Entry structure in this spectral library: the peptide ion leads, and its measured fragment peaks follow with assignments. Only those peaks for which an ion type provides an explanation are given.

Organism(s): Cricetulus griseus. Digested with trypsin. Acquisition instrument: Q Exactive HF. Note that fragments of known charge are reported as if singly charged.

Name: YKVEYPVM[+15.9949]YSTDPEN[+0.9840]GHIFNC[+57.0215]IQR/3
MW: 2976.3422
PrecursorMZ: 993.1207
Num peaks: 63
169.133 50 int. PV-28
175.119 76 y1
195.088 39 int. GH
197.128 42 int. PV
199.107 21 int. PE-28
201.123 17 int. VE-28
227.102 27 int. PE
229.117 46 int. VE
247.109 29 int. VM[+15.9949]
275.138 29 b2-17
283.111 27 int. M[+15.9949]Y-28
292.165 139 b2
303.177 41 y2
310.114 41 int. N[+0.9840]GH
311.105 46 int. M[+15.9949]Y
342.129 25 int. DPE
344.163 166 int. PVM[+15.9949]
360.190 22 int. YPV
373.221 61 b3-18
391.233 114 b3
392.180 50 int. VEY
399.151 19 int. PEN[+0.9840]G
416.260 31 y3
423.196 19 int. N[+0.9840]GHI
502.263 51 b4-18
507.228 53 int. YPVM[+15.9949]
520.276 81 b4
536.207 47 int. PEN[+0.9840]GH
576.294 73 y4
594.255 22 int. PVM[+15.9949]YS
649.289 52 int. PEN[+0.9840]GHI
655.344 23 a5
665.327 60 b5-18
673.305 21 y5-17
683.338 85 b5
690.333 170 y5
820.373 30 y6-17
837.402 597 y6
879.460 32 b7
950.486 318 y7
962.491 28 b8-64
1026.494 22 b8
1087.546 164 y8
1125.553 18 b9-64
1127.537 32 y9-17
1144.565 641 y9
1242.569 52 y10-17
1259.593 450 y10
1370.622 36 y11-18
1388.631 41 y11
1428.666 34 b12-64
1467.672 217 y12-18
1485.687 999 y12
1492.671 30 b12
1600.713 41 y13
1701.757 42 y14
1788.797 48 y15
1951.868 42 y16
2034.897 36 y17-64
2231.018 59 y19-64
2277.002 20 y19-18
2295.009 29 y19
2394.075 26 y20-64
How sure: high